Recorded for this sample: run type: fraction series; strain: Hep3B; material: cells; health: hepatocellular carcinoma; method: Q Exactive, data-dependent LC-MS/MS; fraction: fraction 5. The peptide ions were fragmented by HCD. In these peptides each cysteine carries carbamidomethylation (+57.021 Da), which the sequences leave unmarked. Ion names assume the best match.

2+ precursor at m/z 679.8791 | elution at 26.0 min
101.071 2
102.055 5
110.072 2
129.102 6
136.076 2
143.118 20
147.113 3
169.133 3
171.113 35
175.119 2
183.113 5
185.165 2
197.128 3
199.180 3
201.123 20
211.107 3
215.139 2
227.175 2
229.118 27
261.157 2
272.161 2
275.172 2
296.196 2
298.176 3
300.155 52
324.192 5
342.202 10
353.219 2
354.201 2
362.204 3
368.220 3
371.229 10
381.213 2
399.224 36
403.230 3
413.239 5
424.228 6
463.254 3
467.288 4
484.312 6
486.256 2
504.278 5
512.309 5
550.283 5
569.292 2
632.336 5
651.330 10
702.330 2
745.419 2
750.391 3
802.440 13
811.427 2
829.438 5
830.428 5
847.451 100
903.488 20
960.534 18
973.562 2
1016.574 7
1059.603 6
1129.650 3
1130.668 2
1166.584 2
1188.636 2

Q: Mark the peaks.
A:
y1 +K: 147.113
y2 +N: 261.157
y3 +T: 362.204
y4 +T: 463.254
y5 +S: 550.283
y6 +T: 651.330
y7 +V: 750.391
y8 +P: 847.451
y8^2: 424.228
y9 +I: 960.534
y10 +V: 1059.603
y11 +E: 1188.636
b2 +GL: 171.113
b3 +E: 300.155
b4 +V: 399.224
b5 +I: 512.309
y1-18: 129.102
y8-18: 829.438
y8-17: 830.428
b4-18: 381.213
a2: 143.118
a3: 272.161
a4: 371.229
a5: 484.312
internal-PV-28: 169.133
internal-VT-18: 183.113
internal-PV: 197.128
internal-VT: 201.123
internal-EV-18: 211.107
internal-EV: 229.118
internal-PVT: 298.176
internal-LEV-18: 324.192
internal-LEV: 342.202
internal-PVTST: 486.256
Imm-E: 102.055

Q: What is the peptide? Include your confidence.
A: GLEVIPVTSTTNK [99%]

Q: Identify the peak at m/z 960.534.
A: The peak at m/z 960.534 belongs to y9, i.e. the last 9 residues (IPVTSTTNK), charge 1+.

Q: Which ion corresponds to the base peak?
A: The ion observed at m/z 847.451 is y8. It represents the last 8 residues (PVTSTTNK), charge 1+.